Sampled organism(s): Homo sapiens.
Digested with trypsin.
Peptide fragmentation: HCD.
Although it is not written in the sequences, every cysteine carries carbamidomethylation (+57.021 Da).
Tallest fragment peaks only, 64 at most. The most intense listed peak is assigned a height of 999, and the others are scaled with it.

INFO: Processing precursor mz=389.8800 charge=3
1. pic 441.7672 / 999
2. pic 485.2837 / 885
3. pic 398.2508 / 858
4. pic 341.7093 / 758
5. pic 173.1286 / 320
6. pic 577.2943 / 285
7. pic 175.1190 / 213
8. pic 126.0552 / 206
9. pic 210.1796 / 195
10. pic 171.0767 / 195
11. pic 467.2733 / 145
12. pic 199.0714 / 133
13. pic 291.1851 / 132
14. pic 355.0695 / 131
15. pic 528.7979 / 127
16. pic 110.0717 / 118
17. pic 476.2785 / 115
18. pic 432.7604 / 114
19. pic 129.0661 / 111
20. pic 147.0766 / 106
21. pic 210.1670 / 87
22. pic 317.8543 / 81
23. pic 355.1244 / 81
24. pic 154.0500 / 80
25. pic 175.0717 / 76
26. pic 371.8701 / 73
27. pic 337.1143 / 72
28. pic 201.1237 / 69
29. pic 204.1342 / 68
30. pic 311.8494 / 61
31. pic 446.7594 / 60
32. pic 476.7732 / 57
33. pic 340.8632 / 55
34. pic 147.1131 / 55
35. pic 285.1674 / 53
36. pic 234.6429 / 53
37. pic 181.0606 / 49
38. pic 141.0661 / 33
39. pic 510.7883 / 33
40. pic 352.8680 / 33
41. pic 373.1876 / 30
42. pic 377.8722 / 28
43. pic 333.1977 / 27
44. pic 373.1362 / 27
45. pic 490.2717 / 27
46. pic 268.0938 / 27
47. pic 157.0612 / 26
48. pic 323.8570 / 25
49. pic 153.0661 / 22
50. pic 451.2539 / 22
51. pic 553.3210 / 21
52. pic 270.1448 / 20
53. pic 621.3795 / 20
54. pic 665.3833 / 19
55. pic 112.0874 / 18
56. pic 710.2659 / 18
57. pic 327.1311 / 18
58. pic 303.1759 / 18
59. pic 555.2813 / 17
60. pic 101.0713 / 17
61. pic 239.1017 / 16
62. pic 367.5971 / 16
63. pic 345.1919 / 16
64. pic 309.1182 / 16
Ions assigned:
- y1, 175.1190
- y3(2+), 234.6429
- y4(2+), 291.1851
- y5(2+), 341.7093
- y6(2+), 398.2508
- y7(2+), 441.7672
- y8(2+), 485.2837
- y8(3+), 323.8570
- y9(2+), 528.7979
- y9(3+), 352.8680
- b2, 199.0714
- b4, 373.1362
- y3-17, 451.2539
- y5-17, 665.3833
- y5-17(2+), 333.1977
- y7-18(2+), 432.7604
- y8-18(2+), 476.2785
- y8-17(2+), 476.7732
- b2-18, 181.0606
- b3-18, 268.0938
- b4-18, 355.1244
- a2, 171.0767
- SS-28 internal, 147.0766
- SS-18 internal, 157.0612
- SL-28 internal, 173.1286
- SS internal, 175.0717
- SL internal, 201.1237
- imm Q, 101.0713
- imm H, 110.0717
- imm R-17, 112.0874
Ranked matches: {"(pyro)-QSSSLTLHRR": "99%"}
Mods: cyclisation to pyroglutamate on the N-terminus | Formula: C48H82N18O16 | Error: +2.2 ppm | Explained intensity: 72% | Backbone bonds with an ion: 8 of 9 | Protein match: Zinc finger protein 74 (ZNF74, Q16587) | Location: 259-268 | Species: Homo sapiens